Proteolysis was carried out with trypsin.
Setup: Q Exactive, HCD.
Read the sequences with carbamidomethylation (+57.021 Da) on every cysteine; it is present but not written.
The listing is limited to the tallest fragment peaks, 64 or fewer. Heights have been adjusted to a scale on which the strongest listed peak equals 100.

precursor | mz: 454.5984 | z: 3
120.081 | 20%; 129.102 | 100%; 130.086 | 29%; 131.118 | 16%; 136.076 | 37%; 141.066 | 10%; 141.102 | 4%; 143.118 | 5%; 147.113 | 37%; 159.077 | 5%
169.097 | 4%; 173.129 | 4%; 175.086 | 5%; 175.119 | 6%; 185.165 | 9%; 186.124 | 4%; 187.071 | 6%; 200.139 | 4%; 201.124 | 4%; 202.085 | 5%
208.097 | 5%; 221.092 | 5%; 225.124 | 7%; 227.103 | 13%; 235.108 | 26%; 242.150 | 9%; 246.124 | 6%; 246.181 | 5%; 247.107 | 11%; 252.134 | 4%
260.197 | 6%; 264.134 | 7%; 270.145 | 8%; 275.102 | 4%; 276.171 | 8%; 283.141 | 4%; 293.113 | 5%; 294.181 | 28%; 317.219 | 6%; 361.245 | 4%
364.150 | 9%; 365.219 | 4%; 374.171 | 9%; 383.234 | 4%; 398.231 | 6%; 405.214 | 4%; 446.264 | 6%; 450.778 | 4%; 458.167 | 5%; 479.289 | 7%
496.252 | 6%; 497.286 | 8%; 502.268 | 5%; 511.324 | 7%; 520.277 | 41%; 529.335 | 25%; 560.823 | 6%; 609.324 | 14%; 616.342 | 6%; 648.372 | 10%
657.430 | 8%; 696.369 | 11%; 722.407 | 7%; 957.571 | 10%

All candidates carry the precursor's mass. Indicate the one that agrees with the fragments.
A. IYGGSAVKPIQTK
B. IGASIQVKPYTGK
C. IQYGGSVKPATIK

It's C: IQYGGSVKPATIK. A count of matched b and y ions gives 1 for A, 3 for B and 11 for C.

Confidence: 99%
Labelled peaks: 147.113 -> y1; 260.197 -> y2; 361.245 -> y3; 529.335 -> y5; 657.430 -> y6; 450.778 -> y9(2+); 957.571 -> y10; 479.289 -> y10(2+); 560.823 -> y11(2+); 242.150 -> b2; 405.214 -> b3; 129.102 -> y1-H2O; 130.086 -> y1-NH3; 511.324 -> y5-H2O; 616.342 -> y12-NH3(2+); 225.124 -> b2-NH3; 202.085 -> internal GGS; 252.134 -> internal PAT-H2O; 270.145 -> internal PAT; 136.076 -> imm(Y)